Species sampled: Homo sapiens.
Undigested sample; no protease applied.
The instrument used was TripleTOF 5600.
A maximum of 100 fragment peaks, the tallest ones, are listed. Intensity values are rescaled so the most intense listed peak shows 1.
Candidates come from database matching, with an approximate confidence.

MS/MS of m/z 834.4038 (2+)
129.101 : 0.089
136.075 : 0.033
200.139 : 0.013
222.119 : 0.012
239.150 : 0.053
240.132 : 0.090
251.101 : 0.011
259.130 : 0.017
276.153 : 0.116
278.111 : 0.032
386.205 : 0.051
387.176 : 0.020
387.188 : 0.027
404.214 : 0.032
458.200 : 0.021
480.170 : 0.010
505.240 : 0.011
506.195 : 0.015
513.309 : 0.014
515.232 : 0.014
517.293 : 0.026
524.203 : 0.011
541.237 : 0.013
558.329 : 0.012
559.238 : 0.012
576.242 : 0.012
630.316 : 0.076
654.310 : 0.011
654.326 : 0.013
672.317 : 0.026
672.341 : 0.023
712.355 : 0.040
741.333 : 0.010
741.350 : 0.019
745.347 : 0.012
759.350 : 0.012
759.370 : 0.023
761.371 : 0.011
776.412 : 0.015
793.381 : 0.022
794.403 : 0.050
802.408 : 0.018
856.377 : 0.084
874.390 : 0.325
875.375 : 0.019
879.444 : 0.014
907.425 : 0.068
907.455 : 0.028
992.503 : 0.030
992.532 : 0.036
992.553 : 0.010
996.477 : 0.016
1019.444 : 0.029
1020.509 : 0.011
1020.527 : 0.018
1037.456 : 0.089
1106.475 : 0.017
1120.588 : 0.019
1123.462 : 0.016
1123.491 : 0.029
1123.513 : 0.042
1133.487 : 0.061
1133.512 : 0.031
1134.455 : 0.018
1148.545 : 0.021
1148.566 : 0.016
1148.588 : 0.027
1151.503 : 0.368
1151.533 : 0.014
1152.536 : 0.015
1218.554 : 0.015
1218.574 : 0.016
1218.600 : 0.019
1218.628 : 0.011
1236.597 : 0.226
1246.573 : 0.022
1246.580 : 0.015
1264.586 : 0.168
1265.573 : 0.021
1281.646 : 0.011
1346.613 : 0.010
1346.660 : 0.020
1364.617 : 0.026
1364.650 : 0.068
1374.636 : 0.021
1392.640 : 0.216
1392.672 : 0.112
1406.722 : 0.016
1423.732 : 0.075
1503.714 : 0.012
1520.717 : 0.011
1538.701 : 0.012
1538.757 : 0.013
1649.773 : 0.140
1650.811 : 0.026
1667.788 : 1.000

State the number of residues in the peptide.
Length: 14 residues.

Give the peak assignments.
imm(Y) at 136.075, y2-NH3 at 259.130, y2 at 276.153, y3-H2O at 386.205, y3-NH3 at 387.188, y3 at 404.214, b4 at 458.200, int SDYN at 480.170, y4 at 517.293, b5-H2O at 541.237, b5 at 559.238, b10²⁺ at 576.242, b6-H2O at 654.326, b6 at 672.341, y12²⁺ at 712.355, b7-H2O at 741.350, b7 at 759.370, y13-NH3²⁺ at 761.371, y6 at 794.403, b8-H2O at 856.377, b8 at 874.390, y8 at 996.477, b9-H2O at 1019.444, b9 at 1037.456, b10-H2O at 1133.487, b10-NH3 at 1134.455, b10 at 1151.503, b11-H2O at 1246.573, b11 at 1264.586, a12 at 1364.650, b12-H2O at 1374.636, b12 at 1392.640, y12 at 1423.732, b13-NH3 at 1503.714, b13 at 1520.717, y13 at 1538.757, prec at 1667.788

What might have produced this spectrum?
EDGRTLSDYNIQKE, very high

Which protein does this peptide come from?
Ubiquitin-ribosomal protein eL40 fusion protein (UBA52, P62987), residues 51 to 64 (shared; other genes: 3).

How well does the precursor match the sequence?
Theory gives m/z 834.3972; the error is then +7.9 ppm.